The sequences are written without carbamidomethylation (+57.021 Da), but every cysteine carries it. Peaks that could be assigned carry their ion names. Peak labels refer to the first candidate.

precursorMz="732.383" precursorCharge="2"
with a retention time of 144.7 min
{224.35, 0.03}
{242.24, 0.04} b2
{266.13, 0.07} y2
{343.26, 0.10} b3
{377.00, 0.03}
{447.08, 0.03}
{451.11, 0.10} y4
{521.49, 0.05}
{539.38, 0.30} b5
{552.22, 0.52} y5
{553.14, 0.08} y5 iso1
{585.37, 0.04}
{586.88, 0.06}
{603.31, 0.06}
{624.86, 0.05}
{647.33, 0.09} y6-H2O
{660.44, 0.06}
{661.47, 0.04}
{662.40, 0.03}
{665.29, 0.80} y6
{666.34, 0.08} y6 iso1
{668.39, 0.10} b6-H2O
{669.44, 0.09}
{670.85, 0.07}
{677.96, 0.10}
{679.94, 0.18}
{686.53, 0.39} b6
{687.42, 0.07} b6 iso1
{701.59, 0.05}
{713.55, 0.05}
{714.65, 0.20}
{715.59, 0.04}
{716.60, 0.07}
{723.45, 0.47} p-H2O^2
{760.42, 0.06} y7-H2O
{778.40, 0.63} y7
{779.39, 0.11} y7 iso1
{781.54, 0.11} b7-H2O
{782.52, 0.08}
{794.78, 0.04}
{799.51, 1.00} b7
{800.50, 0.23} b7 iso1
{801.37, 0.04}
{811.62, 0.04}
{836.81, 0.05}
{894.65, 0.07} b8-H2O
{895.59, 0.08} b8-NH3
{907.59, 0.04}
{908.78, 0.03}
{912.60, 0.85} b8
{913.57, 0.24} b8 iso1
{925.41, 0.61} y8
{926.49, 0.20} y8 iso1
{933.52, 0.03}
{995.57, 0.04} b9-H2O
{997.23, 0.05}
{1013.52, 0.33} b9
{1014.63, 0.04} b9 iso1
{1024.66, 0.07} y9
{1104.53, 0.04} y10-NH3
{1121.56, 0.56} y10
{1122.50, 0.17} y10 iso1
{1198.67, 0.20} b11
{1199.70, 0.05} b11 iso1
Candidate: QLTPVFLLTGQCS
Confidence: very high, 99%
Competing matches: none found
PTMs: only the fixed ones; Chemical formula: C65H106N16O20S; Intensity explained: 84%; Measured neutral mass: 1462.751 Da

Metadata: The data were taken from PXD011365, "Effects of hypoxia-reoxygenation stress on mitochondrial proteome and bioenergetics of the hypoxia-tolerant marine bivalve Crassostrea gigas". The sample analysed here came from Magallana gigas. Cleavage enzyme: trypsin. The method of fragmentation was CID. Fragment m/z values are accurate only to about 0.5.